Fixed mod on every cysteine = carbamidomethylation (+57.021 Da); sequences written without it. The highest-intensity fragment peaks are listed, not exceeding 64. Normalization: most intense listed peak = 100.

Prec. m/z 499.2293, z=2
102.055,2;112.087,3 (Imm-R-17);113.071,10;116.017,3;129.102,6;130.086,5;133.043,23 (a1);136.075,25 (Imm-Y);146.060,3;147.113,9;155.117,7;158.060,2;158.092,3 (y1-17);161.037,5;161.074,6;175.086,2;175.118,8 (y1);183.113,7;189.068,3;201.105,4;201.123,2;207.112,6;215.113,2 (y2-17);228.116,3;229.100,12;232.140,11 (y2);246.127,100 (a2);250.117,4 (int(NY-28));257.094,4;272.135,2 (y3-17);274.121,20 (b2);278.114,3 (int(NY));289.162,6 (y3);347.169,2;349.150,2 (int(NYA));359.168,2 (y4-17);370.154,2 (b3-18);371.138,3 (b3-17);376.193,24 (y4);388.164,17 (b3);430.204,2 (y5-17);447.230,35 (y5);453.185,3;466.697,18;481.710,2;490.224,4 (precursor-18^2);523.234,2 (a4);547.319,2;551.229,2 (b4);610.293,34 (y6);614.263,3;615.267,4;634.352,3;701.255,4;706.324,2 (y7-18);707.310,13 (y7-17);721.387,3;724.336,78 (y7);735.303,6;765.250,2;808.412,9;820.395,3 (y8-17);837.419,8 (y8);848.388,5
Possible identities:
- CLNYASGGR (prob. 99%)
PTMs: only the fixed ones; Molecular formula: C40H64N14O14S; Calculated mass: 996.4447 Da; Precursor mass error: -0.7 ppm; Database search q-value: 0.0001; Stretches of unproven order: none

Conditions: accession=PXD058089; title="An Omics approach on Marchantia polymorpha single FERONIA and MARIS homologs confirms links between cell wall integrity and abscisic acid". organism=Marchantia polymorpha. The digestion used trypsin. Acquisition details: instrument Q Exactive Plus, fragmentation HCD.